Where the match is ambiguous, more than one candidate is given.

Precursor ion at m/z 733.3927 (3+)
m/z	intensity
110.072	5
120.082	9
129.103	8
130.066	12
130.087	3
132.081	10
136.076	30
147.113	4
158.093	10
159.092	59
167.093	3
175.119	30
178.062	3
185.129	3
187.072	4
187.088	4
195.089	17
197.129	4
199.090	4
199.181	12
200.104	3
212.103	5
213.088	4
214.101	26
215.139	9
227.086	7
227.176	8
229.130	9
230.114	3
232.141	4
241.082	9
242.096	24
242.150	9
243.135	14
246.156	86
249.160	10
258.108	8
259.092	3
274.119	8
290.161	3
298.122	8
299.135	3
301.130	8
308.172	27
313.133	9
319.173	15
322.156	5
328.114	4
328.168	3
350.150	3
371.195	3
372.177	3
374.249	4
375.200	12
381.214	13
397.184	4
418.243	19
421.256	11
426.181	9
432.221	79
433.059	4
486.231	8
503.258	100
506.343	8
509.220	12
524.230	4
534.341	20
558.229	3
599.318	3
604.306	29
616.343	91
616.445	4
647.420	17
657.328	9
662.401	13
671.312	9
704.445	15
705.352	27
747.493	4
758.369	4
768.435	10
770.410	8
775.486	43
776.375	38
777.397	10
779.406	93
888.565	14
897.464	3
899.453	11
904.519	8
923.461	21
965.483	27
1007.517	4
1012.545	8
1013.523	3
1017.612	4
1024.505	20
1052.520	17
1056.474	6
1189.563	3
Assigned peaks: y1 +R = 175.119, y2 +A = 246.156, y3 +E = 375.200, y4 +G = 432.221, y5 +A = 503.258, y6 +L = 616.343, y7 +Y = 779.406, y8 +W = 965.483, y9 +S = 1052.520, y14++ = 776.375, b2 +GH = 195.089, b3 +L = 308.172, b4 +L = 421.256, b5 +L = 534.341, b6 +I = 647.420, b7 +G = 704.445, b8 +A = 775.486, b9 +L = 888.565, b10 +E = 1017.612, y1-NH3 = 158.093, y2-NH3 = 229.130, y5-NH3 = 486.231, y6-NH3 = 599.318, b3-H2O = 290.161, a2 = 167.093, a5 = 506.343, a8 = 747.493, int. AL = 185.129, int. GE = 187.072, int. LL-CO = 199.181, int. LE-CO = 215.139, int. LL = 227.176, int. EE-H2O = 241.082, int. IGA = 242.150, int. LE = 243.135, int. AGE = 258.108, int. EE = 259.092, int. SW = 274.119, int. WY-CO = 322.156, int. WY = 350.150, int. GALE = 371.195, int. LEE = 372.177, immonium H = 110.072, immonium Y = 136.076, immonium W = 159.092
Best candidate: GHLLLIGALEESWYLAGEAR
Estimated confidence: 99%
Modifications: none | Chemical formula: C101H156N26O29 | Calculated monoisotopic mass: 2197.1532 Da | From protein: Phenylethanolamine N-methyltransferase (PNMT, P11086) | Position in protein: 209-228 | Species: Homo sapiens | Measured neutral mass: 2197.156 Da

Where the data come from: Species: Homo sapiens. Fragmentation was done with HCD.